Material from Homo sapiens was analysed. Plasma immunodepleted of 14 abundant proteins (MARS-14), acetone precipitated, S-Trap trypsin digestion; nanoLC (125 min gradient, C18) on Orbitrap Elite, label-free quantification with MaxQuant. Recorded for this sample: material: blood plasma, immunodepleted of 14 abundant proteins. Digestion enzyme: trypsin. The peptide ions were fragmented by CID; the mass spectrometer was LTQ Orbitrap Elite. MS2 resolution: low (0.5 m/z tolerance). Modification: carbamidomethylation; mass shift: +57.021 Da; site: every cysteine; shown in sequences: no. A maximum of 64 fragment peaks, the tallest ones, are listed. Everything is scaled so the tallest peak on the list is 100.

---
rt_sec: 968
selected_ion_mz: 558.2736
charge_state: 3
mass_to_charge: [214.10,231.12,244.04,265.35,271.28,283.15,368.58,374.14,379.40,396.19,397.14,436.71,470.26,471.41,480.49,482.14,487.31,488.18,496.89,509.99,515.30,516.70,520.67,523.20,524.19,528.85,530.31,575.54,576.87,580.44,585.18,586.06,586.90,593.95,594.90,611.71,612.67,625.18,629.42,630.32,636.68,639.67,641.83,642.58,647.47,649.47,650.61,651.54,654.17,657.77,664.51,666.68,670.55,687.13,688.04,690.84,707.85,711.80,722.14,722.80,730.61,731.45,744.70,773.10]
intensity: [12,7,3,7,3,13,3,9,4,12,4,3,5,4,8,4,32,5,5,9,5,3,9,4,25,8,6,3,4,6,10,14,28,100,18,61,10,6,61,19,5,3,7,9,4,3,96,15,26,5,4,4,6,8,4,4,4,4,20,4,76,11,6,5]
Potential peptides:
  (fo)-GQCIINSNKDDRPK - 85%
  none of these - 15%
Formula: C67H113N23O25S; Calculated mass: 1671.7999 Da; Precursor mass error: -0.5 ppm; Bonds covered: 4 of 13; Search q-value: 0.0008; Protein match: Afamin (AFM, P43652); Measured neutral mass: 1671.799 Da; Residues the ladder does not order: G1-Q2, I5-D10, D11-K14
Annotation: 214.10 b2; 374.14 b3; 487.31 b4; 488.18 b4 isotope; 515.30 y4; 593.95 y10²⁺; 650.61 y11²⁺; 730.61 y12²⁺